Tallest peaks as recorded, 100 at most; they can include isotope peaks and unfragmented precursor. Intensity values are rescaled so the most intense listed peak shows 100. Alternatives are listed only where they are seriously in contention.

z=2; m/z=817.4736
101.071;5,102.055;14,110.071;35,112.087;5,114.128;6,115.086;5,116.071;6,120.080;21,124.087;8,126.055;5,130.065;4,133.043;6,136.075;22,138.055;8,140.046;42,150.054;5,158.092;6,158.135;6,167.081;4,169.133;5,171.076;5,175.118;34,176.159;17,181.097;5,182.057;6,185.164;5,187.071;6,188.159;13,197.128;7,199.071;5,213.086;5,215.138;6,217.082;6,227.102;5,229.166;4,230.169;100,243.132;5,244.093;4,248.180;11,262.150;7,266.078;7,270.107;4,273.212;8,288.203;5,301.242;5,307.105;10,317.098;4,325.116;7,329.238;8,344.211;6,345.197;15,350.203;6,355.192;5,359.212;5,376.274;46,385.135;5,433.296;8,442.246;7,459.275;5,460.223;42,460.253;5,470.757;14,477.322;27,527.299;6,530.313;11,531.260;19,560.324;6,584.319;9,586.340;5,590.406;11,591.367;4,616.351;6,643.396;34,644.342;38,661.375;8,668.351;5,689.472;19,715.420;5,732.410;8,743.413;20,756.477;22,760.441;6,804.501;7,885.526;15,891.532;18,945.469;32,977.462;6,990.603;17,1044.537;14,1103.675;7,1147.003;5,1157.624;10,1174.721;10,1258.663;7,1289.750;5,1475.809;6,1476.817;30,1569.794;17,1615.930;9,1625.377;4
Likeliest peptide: [TMT6plex]-DDALVSDVITK[TMT6plex] (prob. 99%)
Mods: a TMT 6/10/11-plex tag on the N-terminus and a TMT 6/10/11-plex tag on K11; Calculated monoisotopic mass: 1632.9340 Da; Error: -0.8 ppm; Share of listed intensity explained: 40%; Species: Nematostella vectensis; Neutral mass: 1632.933 Da
Marked peaks: whole tag at 230.169, b1 at 345.197, y1 at 376.274, b2 at 460.223, y2 at 477.322, b3 at 531.260, y3 at 590.406, a4 at 616.351, b4 at 644.342, y4 at 689.472, a5 at 715.420, b5 at 743.413, y5 at 804.501, y6 at 891.532, b7 at 945.469, y7 at 990.603, b8 at 1044.537, y8 at 1103.675, b9 at 1157.624, y9 at 1174.721, b10 at 1258.663, y10 at 1289.750

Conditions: The material is from Nematostella vectensis. Recorded for this sample: material: decellularized mesoglea (extracellular matrix). Proteins were proteolysed with trypsin. Measured on Q Exactive.